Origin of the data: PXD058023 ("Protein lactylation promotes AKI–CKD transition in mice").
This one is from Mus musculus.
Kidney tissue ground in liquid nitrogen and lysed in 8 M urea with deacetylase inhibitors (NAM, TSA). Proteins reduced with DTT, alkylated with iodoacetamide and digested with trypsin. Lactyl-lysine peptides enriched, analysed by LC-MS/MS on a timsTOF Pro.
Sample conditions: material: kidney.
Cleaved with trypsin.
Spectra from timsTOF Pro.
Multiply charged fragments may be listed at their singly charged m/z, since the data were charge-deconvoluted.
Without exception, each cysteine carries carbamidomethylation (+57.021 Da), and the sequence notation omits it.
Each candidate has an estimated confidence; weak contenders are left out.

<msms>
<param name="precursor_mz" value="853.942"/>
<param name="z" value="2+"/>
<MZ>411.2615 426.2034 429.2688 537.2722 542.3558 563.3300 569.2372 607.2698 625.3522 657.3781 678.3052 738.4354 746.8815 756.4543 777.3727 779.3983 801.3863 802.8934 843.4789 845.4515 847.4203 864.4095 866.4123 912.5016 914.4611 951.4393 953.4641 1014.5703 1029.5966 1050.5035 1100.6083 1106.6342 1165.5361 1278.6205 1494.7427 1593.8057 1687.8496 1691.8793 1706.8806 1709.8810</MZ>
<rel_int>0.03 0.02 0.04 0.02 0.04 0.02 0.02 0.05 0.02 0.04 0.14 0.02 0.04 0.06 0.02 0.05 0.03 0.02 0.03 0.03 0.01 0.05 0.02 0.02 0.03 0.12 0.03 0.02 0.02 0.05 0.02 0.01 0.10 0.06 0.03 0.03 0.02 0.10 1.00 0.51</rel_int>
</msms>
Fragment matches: 607.27 -> y5+; 678.31 -> y6+; 777.37 -> y7+; 864.41 -> y8+; 951.44 -> y9+; 1050.50 -> y10+; 1165.54 -> y11+; 1278.62 -> y12+; 746.88 -> y13++; 1593.81 -> y14+; 429.27 -> b3+; 542.36 -> b4+; 657.38 -> b5+; 756.45 -> b6+; 843.48 -> b7+; 1029.60 -> b9+; 1100.61 -> b10+; 411.26 -> b3-H2O+; 738.44 -> b6-H2O+; 912.50 -> b8-H2O+; 1706.88 -> p+
Putative peptide: ITK[+86.0368]LDVSSVASDTER (confidence 90%)
Intensity explained: 66%; Backbone bonds with an ion: 10 of 14; Protein: Lipopolysaccharide-responsive and beige-like anchor protein (Lrba, Q9ESE1); Protein's organism: Mus musculus